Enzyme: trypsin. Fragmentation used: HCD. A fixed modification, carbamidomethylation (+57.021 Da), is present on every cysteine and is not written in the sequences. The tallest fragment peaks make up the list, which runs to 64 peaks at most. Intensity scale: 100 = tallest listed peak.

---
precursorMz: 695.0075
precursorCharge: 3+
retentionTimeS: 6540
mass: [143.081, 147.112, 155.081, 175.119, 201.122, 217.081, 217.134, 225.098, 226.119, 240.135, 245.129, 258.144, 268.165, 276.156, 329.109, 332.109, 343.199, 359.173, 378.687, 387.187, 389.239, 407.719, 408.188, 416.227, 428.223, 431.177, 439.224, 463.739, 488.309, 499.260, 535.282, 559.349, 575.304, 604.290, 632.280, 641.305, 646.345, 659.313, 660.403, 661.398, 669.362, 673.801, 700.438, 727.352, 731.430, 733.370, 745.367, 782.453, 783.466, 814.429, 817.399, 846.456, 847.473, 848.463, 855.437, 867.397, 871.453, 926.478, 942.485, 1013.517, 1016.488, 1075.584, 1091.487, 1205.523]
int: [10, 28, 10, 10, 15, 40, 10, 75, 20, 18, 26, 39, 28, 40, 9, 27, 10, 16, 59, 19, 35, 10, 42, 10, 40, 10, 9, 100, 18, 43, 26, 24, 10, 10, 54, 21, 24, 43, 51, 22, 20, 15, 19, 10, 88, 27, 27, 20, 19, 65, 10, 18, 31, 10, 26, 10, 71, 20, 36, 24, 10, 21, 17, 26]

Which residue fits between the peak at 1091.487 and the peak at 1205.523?
Observed 114.036, residue mass 114.043, matched to asparagine (N).

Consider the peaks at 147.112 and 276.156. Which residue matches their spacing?
Gap 129.044: glutamate (E), residue mass 129.043.

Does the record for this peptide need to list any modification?
Nope.

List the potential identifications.
* SHPFYISGSDNFATAVIEK (confidence 99%)

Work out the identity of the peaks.
147.112: y_1, 276.156: y_2, 389.239: y_3, 488.309: y_4, 559.349: y_5, 731.430: y_7, 225.098: b_2, 632.280: b_5, 745.367: b_6, 1091.487: b_10, 1205.523: b_11, 258.144: y_2-H2O, 727.352: b_6-H2O, 604.290: a_5, 343.199: internal ATAV

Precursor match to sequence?
Expected m/z 695.0092; deviation -2.5 ppm.

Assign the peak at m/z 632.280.
m/z 632.280 corresponds to b_5, i.e. the first 5 residues (SHPFY), charge 1+.

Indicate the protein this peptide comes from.
Asparaginase (Bd2485, Q6MKB9, Bdellovibrio bacteriovorus), residues 259 to 277.